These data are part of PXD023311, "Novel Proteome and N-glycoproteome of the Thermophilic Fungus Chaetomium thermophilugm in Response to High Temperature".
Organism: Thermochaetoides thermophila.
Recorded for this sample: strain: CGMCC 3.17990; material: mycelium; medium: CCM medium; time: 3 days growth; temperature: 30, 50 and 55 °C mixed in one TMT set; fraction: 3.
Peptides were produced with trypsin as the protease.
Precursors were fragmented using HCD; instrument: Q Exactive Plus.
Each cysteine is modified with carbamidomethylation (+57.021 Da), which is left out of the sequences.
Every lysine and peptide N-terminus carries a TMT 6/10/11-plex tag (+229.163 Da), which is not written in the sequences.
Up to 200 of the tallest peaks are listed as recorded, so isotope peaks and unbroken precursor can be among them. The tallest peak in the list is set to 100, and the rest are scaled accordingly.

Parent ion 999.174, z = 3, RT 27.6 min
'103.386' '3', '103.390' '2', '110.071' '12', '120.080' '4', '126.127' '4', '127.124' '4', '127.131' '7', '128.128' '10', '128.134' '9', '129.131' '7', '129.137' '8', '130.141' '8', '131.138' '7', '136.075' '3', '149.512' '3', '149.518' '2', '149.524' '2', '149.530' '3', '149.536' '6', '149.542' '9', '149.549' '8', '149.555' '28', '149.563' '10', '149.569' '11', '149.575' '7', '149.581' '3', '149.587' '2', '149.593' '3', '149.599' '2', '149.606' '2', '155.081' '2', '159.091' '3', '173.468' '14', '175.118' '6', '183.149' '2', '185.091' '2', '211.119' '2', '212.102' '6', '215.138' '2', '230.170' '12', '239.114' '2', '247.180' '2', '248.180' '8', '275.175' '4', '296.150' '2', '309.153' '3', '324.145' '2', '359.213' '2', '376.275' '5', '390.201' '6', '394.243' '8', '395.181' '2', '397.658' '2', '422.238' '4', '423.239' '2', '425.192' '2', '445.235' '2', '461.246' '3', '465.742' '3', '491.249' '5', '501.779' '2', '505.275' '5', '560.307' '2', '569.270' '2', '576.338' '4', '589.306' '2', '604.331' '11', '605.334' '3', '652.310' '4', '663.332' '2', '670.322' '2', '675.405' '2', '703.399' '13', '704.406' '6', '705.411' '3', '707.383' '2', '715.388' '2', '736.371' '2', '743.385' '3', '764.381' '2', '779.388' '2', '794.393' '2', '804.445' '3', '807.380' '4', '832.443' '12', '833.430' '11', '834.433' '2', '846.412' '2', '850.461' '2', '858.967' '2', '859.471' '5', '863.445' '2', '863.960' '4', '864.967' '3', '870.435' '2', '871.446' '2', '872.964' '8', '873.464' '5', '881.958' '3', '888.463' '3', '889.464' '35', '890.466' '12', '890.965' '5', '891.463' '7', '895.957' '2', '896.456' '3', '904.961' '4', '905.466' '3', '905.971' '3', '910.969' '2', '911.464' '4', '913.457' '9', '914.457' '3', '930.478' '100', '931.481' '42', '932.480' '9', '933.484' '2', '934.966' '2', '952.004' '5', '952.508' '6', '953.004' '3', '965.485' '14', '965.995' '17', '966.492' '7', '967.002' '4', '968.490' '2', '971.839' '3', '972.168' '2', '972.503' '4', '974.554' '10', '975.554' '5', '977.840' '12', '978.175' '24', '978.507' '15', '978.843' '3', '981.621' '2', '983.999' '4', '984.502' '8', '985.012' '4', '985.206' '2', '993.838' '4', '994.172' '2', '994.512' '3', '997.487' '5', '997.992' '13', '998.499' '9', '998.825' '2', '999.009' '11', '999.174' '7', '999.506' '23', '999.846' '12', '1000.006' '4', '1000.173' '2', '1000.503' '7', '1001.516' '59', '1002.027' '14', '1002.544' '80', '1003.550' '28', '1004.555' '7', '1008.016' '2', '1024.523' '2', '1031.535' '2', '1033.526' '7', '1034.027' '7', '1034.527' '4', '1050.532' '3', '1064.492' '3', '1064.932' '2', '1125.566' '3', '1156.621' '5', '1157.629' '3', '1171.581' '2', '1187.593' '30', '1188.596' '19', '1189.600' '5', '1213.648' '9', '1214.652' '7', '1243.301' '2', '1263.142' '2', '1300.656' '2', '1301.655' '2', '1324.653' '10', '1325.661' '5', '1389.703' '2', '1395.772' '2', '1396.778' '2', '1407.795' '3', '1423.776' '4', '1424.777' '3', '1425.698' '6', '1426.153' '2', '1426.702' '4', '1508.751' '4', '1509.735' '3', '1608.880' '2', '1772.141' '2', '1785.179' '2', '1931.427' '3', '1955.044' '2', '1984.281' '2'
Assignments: y1 at 175.118, y4 at 461.246, y5 at 589.306, y6 at 736.371, y7 at 833.430, y8 at 930.478, y8++ at 465.742, y9 at 1001.516, y10 at 1187.593, y11 at 1324.653, y12 at 1425.698, y18++ at 997.487, b1 at 390.201, b2 at 491.249, b3 at 604.331, b4 at 703.399, b5 at 832.443, b6 at 889.464, b7 at 1002.544, b9 at 1156.621, b10 at 1213.648, b12 at 1423.776, b15++ at 904.961, b17++ at 1033.526, y8-NH3 at 913.457, y18-CH4SO++ at 965.485, b15-H2O++ at 895.957, b17-H2O++ at 1024.523, a3 at 576.338, a4 at 675.405, a5 at 804.445, a7 at 974.554, prec-CH4SO+++ at 977.840, prec+++ at 999.174, internal PG at 155.081, internal TH-CO at 211.119, internal PGG at 212.102, internal TI at 215.138, internal TH at 239.114, internal HW-CO at 296.150, internal PGGP at 309.153, internal HW at 324.145, internal HWA at 395.181, internal PGGPI at 422.238, internal THW at 425.192, internal PGGPIM[+15.9949] at 569.270, imm H at 110.071, imm F at 120.080, imm W at 159.091, intact tag at 230.170, reporter at 126.127, reporter at 127.124, reporter at 127.131, reporter at 128.128, reporter at 128.134, reporter at 129.131, reporter at 129.137, reporter at 130.141, reporter at 131.138, internal PGGPI isotope at 423.239, b3 isotope at 605.334, b4 isotope at 704.406, b4 2nd isotope at 705.411, y7 isotope at 834.433, b6 isotope at 890.466, b6 2nd isotope at 891.463, b15-H2O++ isotope at 896.456, b15++ isotope at 905.466, b15++ 2nd isotope at 905.971, y8-NH3 isotope at 914.457, y8 isotope at 931.481, y8 2nd isotope at 932.480, y8 3rd isotope at 933.484, a7 isotope at 975.554, prec-CH4SO+++ isotope at 978.175, prec-CH4SO+++ 2nd isotope at 978.507, prec-CH4SO+++ 3rd isotope at 978.843, prec+++ isotope at 999.506, prec+++ 2nd isotope at 999.846, prec+++ 3rd isotope at 1000.173, b7 isotope at 1003.550, b7 2nd isotope at 1004.555, b17++ isotope at 1034.027, b17++ 2nd isotope at 1034.527, b9 isotope at 1157.629, y10 isotope at 1188.596, y10 2nd isotope at 1189.600, b10 isotope at 1214.652, y11 isotope at 1325.661, b12 isotope at 1424.777, y12 isotope at 1426.702
Sequence: CTIVEGLPGGPIM[+15.9949]THWAPPFQGTQR
Est. probability: 99%
Lower-ranked matches: n/a
Modifications: oxidation on M13
Theoretical neutral mass: 2994.5047 Da
Explained intensity: 66%
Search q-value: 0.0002
Protein match: Gamma-butyrobetaine hydroxylase-like protein (CTHT_0019990, G0S378)
Protein positions: 428-452
Organism: Chaetomium thermophilum
Observed mass: 2994.500 Da